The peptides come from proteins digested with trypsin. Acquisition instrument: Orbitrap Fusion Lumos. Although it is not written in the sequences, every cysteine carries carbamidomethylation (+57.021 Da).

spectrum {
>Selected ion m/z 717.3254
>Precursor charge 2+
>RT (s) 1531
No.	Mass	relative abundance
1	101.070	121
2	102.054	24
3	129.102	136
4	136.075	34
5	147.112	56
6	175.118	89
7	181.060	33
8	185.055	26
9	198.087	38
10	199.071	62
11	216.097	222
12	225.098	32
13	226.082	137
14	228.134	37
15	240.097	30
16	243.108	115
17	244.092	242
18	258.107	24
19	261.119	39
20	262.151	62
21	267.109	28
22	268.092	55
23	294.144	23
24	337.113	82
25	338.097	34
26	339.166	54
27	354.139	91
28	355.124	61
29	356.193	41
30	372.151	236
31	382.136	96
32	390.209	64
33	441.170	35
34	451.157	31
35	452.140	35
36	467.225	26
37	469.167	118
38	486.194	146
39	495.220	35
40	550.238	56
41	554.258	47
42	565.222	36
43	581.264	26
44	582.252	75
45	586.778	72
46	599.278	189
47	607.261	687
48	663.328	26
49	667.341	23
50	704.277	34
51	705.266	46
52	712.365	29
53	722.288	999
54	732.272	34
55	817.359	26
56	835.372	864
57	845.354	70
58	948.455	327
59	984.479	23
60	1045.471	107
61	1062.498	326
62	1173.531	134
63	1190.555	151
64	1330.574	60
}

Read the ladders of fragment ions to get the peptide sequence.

Precursor: m/z 717.3254; charge: 2+; neutral mass: 1432.636 Da.

Beginning at water plus a proton (19.018), read the y ions from the C-terminus:
y1 175.118: +156.100 = R
y2 262.151: +87.033 = S
y3 390.209: +128.058 = Q
y4 550.238: +160.029 = C(+57.02)
y5 607.261: +57.023 = G
y6 722.288: +115.027 = D
y7 835.372: +113.084 = L/I
y8 948.455: +113.083 = L/I
y9 1062.498: +114.043 = N
y10 1190.555: +128.057 = Q
From the end of the y ladder to the whole peptide (MH+): 243.09 = a gap, perhaps D + Q, or E + N, or G + W

b series, read from the N-terminus, starting from a proton (1.007):
b2 244.092: +243.085 = a gap, perhaps D + Q, or E + N, or G + W
b3 372.151: +128.059 = Q
b4 486.194: +114.043 = N
b5 599.278: +113.084 = L/I
b6 712.365: +113.087 = L/I

Combined: [243.085]QNLLDGCQSR. These steps give only the mass of each gap. Leu and Ile weigh the same, so both are written L.

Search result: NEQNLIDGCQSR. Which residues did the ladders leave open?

243.085: NE, 243.086 by calculation
Whole peptide: calculated 1432.636 Da, measured 1432.636.

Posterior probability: 0.99
Peak annotations: 101.070 = Q immonium, 102.054 = E immonium, 175.118 = y1, 216.097 = a2, 226.082 = b2-H2O, 228.134 = internal NL, 240.097 = internal EQ-H2O, 243.108 = internal QN, 244.092 = b2, 258.107 = internal EQ, 262.151 = y2, 354.139 = b3-H2O, 355.124 = b3-NH3, 356.193 = internal QNL, 372.151 = b3, 390.209 = y3, 469.167 = b4-NH3, 486.194 = b4, 550.238 = y4, 581.264 = b5-H2O, 582.252 = b5-NH3, 586.778 = y10-H2O(2+), 599.278 = b5, 607.261 = y5, 704.277 = y6-H2O, 705.266 = y6-NH3, 712.365 = b6, 722.288 = y6, 817.359 = y7-H2O, 835.372 = y7, 948.455 = y8, 1045.471 = y9-NH3, 1062.498 = y9, 1173.531 = y10-NH3, 1190.555 = y10